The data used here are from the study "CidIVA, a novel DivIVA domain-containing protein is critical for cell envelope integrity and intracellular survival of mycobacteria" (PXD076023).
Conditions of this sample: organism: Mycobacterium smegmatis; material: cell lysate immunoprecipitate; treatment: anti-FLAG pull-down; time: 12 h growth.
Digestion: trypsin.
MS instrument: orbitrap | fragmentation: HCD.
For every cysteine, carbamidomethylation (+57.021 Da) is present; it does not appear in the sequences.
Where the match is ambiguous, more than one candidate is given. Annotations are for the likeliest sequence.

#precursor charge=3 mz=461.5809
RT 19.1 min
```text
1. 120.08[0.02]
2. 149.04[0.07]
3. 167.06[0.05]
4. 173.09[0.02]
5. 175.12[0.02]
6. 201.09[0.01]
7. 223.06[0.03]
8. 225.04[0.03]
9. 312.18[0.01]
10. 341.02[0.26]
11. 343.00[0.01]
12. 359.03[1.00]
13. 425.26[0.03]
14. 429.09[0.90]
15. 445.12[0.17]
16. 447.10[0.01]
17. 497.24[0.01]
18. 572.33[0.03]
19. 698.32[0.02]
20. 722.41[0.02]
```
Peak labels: 175.12 is y1 +R, 312.18 is y2 +H, 425.26 is y3 +L, 572.33 is y4 +F, 497.24 is b4, 698.32 is b6 +SN, 120.08 is imm. F
Matches: {"RDPQSNLFLHR": "fairly confident"}
Molecular formula: C60H95N21O17 | Calculated monoisotopic mass: 1381.7215 Da | Precursor mass error: -0.4 ppm | Backbone bonds with an ion: 6 of 10 | Order not shown by the fragments: R1-Q4, S5-N6